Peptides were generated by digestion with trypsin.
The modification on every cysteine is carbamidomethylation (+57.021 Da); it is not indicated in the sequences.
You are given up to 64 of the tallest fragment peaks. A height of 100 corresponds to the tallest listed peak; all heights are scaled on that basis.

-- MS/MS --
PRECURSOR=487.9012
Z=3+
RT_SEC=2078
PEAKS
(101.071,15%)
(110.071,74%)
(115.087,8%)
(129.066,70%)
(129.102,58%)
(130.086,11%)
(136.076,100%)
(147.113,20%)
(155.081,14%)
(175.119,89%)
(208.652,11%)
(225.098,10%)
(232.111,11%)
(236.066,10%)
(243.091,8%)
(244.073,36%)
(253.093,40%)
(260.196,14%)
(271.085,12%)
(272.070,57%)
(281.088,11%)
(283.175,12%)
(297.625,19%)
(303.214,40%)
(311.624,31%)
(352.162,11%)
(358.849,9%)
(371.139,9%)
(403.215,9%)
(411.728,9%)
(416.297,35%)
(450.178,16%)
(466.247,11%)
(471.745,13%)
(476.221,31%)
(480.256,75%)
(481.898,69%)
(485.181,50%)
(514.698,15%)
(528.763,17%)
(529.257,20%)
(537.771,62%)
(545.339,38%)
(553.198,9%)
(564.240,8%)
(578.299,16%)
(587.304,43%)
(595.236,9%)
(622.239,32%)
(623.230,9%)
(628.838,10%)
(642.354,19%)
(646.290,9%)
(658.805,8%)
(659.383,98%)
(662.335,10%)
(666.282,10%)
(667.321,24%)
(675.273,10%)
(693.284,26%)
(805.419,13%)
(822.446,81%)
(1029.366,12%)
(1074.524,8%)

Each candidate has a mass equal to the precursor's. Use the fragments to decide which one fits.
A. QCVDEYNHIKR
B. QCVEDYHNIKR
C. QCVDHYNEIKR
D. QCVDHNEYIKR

Choice C, QCVDHYNEIKR. b and y ions matched to peaks: 9 for A, 8 for B, 13 for C and 11 for D.

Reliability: 99%
Peaks accounted for:
- 175.119: y1
- 303.214: y2
- 416.297: y3
- 208.652: y3^2
- 545.339: y4
- 659.383: y5
- 822.446: y6
- 411.728: y6^2
- 480.256: y7^2
- 1074.524: y8
- 537.771: y8^2
- 358.849: y8^3
- 587.304: y9^2
- 667.321: y10^2
- 642.354: y5-17
- 805.419: y6-17
- 403.215: y6-17^2
- 471.745: y7-17^2
- 528.763: y8-18^2
- 529.257: y8-17^2
- 578.299: y9-18^2
- 658.805: y10-17^2
- 271.085: b2-18
- 272.070: b2-17
- 371.139: b3-17
- 485.181: b4-18
- 622.239: b5-18
- 623.230: b5-17
- 311.624: b5-18^2
- 450.178: b7-18^2
- 1029.366: b8-17
- 514.698: b8-18^2
- 101.071: a1
- 481.898: prec-18^3
- 225.098: internal DH-28
- 253.093: internal DH
- 352.162: internal VDH
- 110.071: imm. H
- 136.076: imm. Y